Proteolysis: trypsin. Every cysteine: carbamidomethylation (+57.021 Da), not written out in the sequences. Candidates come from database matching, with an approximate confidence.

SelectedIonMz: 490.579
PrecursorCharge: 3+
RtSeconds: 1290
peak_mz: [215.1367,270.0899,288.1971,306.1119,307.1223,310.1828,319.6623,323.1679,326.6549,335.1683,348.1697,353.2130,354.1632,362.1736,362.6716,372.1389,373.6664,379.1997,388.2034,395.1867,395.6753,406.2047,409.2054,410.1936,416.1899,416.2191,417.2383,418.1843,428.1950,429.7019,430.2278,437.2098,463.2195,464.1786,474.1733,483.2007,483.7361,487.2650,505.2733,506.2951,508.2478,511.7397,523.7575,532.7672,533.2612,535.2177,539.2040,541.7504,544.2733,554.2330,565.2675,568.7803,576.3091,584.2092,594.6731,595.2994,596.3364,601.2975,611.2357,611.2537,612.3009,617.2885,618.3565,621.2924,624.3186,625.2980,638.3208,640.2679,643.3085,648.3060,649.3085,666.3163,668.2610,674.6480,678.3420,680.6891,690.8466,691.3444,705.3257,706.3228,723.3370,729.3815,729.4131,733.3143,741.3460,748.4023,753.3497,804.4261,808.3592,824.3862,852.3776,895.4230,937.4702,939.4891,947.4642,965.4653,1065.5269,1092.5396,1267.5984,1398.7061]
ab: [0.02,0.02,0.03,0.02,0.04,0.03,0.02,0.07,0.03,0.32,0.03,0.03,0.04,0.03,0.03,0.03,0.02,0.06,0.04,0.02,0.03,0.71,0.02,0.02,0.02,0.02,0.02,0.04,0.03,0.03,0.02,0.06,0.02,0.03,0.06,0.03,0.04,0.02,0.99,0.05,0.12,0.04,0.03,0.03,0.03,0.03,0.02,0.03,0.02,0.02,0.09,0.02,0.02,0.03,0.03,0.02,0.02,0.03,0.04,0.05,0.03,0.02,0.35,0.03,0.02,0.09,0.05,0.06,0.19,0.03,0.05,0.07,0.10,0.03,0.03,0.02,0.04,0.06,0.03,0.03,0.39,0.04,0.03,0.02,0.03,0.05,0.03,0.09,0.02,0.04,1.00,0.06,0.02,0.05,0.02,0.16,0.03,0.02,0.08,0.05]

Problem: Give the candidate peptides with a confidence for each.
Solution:
1) ALGHEGTGEIVAMGK: 99%

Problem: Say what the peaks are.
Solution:
335.17 → y3
362.17 → b8++
379.20 → b4
406.20 → y4
437.21 → internal LGHE
505.27 → y5
508.25 → b5
523.76 → b11-H2O++
532.77 → b11++
565.27 → b6
618.36 → y6
638.32 → a7
643.31 → y13++
648.31 → b7-H2O
666.32 → b7
690.85 → y14-H2O++
691.34 → y14-NH3++
705.33 → b8-H2O
723.34 → b8
729.38 → y7-H2O
804.43 → y8
824.39 → a9
852.38 → b9
937.47 → a10
947.46 → b10-H2O
965.47 → b10
1267.60 → y13-H2O
1398.71 → y14